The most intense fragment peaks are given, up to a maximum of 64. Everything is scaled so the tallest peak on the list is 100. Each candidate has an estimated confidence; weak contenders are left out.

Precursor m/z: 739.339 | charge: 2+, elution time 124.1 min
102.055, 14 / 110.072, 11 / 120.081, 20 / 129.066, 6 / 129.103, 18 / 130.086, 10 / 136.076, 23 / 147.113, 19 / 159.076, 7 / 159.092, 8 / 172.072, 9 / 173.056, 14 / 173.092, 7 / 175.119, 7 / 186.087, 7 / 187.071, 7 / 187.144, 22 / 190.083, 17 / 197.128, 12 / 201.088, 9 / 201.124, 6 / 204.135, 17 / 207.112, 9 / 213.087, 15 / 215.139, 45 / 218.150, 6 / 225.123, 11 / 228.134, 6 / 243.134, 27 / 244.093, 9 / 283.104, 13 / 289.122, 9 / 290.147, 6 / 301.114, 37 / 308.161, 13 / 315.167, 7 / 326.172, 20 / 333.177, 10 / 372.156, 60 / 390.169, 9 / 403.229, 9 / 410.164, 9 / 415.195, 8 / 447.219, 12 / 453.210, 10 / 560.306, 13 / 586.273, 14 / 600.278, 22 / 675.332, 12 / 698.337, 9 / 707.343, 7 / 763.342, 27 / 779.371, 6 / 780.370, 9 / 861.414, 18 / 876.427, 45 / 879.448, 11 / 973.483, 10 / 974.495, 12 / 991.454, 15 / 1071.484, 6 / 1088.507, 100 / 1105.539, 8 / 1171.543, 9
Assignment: EIM[Oxidation]PDLYFYRD
Conf.: firm
Close rivals: none found
PTMs: oxidation on M3 | Elemental formula: C68H96N14O21S | Calculated monoisotopic mass: 1476.6595 Da | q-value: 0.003 | Organism: Caenorhabditis elegans | Observed mass: 1476.663 Da | Order taken from the database: E1-I2, R10-D11
Labelled peaks: 102.055 (a1) | 120.081 (imm. F) | 136.076 (imm. Y) | 213.087 (internal PD) | 215.139 (a2) | 225.123 (b2-H2O) | 243.134 (b2) | 290.147 (y2) | 326.172 (b3-CH4SO) | 372.156 (b3-H2O) | 390.169 (b3) | 453.210 (y3) | 600.278 (y4) | 707.343 (precursor-CH4SO^2+) | 763.342 (y5) | 876.427 (y6) | 991.454 (y7) | 1071.484 (y8-NH3) | 1088.507 (y8) | 1171.543 (y9-CH4SO)

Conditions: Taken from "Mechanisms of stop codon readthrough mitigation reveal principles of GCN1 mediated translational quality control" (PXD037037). Organisms in this study: Caenorhabditis elegans and Homo sapiens. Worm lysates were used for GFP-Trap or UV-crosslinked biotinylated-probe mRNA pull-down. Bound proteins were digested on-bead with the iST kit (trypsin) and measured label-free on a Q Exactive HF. Proteins were cut into peptides with trypsin. Fragment spectra were generated by HCD and measured on Q Exactive HF.